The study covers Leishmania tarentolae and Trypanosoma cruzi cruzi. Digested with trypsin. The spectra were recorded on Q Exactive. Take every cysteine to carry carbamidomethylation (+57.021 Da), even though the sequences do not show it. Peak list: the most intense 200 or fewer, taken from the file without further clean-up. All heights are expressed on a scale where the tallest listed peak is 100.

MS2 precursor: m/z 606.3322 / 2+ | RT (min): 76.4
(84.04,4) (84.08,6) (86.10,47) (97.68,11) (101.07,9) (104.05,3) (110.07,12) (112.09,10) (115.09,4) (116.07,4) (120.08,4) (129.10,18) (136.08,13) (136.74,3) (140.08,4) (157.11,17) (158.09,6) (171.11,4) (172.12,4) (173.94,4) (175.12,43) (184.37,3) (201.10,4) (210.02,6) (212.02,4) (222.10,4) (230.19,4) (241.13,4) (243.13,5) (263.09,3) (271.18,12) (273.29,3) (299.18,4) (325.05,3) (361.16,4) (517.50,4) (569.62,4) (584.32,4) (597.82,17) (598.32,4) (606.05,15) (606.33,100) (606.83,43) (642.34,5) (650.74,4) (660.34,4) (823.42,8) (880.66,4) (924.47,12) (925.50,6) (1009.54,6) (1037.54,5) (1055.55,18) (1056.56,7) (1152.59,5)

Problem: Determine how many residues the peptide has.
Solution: 10 residues.

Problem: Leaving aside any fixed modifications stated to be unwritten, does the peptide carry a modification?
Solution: No, nothing to report.

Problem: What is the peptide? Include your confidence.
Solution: RMALSTYTLR
Reliability: 99%

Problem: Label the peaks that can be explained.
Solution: L/I immonium (86.10), M immonium (104.05), R-NH3 immonium (112.09), Y immonium (136.08), y1-H2O (157.11), y1-NH3 (158.09), y1 (175.12), y2-NH3 (271.18), precursor-NH3++ (597.82), precursor-NH3++ iso1 (598.32), precursor++ (606.33), precursor++ iso1 (606.83), b6-H2O (642.34), b6 (660.34), b7 (823.42), b8 (924.47), b9 (1037.54), y9 (1055.55), y9 iso1 (1056.56)